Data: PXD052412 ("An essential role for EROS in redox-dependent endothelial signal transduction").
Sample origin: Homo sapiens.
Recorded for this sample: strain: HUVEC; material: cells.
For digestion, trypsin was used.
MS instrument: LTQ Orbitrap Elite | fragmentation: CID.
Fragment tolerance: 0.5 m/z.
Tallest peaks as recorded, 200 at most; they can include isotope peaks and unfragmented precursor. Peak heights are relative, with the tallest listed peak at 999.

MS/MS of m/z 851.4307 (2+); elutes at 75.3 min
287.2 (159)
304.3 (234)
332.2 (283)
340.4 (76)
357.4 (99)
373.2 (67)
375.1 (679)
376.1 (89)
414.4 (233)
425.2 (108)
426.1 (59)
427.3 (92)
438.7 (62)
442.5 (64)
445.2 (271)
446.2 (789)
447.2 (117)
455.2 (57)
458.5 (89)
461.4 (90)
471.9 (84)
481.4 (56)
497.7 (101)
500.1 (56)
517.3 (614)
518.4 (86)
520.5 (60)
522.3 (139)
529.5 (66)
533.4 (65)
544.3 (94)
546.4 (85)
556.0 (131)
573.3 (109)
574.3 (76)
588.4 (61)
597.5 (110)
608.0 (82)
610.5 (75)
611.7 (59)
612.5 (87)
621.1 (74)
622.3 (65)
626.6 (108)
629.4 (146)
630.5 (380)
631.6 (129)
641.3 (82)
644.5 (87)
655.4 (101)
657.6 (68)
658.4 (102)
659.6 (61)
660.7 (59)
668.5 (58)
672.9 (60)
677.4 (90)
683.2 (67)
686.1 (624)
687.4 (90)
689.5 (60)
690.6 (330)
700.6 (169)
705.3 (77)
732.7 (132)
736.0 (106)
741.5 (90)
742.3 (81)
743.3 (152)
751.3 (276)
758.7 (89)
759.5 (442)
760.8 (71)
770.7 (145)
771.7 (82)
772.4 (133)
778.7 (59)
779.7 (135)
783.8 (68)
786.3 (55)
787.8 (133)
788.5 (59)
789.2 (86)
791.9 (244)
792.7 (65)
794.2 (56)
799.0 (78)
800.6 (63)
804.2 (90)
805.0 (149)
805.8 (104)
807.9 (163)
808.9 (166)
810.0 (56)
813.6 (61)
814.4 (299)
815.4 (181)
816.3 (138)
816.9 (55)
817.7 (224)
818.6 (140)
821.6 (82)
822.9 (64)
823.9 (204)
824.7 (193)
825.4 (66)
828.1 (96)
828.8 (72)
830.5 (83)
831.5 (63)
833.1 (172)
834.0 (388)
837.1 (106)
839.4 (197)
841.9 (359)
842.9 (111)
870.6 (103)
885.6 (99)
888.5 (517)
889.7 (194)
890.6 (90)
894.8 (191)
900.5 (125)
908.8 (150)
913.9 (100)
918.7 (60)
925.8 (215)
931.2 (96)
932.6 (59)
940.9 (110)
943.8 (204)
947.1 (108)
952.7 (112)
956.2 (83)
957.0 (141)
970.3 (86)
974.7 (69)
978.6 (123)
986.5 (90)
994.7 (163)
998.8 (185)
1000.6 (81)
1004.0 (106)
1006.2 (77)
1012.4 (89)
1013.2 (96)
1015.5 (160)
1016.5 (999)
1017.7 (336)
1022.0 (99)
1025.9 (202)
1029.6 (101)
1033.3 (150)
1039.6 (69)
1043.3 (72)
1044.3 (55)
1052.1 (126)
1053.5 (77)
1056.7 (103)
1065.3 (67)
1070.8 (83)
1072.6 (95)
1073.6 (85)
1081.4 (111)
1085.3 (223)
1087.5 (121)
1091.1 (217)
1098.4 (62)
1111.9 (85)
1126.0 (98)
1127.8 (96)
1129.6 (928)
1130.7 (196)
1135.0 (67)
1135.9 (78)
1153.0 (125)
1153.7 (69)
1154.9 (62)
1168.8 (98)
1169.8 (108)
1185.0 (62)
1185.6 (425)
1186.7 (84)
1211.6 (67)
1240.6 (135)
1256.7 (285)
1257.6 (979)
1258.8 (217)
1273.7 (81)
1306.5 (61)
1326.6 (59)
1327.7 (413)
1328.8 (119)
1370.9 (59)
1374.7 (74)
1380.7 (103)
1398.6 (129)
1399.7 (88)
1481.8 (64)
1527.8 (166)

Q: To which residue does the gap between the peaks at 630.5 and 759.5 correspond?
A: The residue matching the gap of 129.0 is glutamate (E), residue mass 129.0.

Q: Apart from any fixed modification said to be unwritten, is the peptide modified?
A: No modifications to list.

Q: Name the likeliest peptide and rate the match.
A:
- AEMIQLQEELAAAER [99%]

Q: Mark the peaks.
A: 287.2 -> y2-NH3 | 304.3 -> y2 or a3 | 332.2 -> b3 | 375.1 -> y3 | 376.1 -> y3 isotope | 427.3 -> b4-H2O | 446.2 -> y4 | 447.2 -> y4 isotope | 517.3 -> y5 | 518.4 -> y5 isotope | 573.3 -> b5 | 630.5 -> y6 | 631.6 -> y6 isotope | 658.4 -> a6 | 668.5 -> b6-H2O | 686.1 -> y12++ | 741.5 -> y7-H2O | 759.5 -> y7 | 814.4 -> b7 | 815.4 -> b7 isotope | 841.9 -> parent-H2O++ | 888.5 -> y8 | 889.7 -> y8 isotope | 1016.5 -> y9 | 1017.7 -> y9 isotope | 1072.6 -> b9 | 1129.6 -> y10 | 1130.7 -> y10 isotope | 1185.6 -> b10 | 1186.7 -> b10 isotope | 1240.6 -> y11-NH3 | 1256.7 -> b11 | 1257.6 -> y11 | 1258.8 -> y11 isotope | 1327.7 -> b12 | 1328.8 -> b12 isotope | 1380.7 -> b13-H2O | 1527.8 -> b14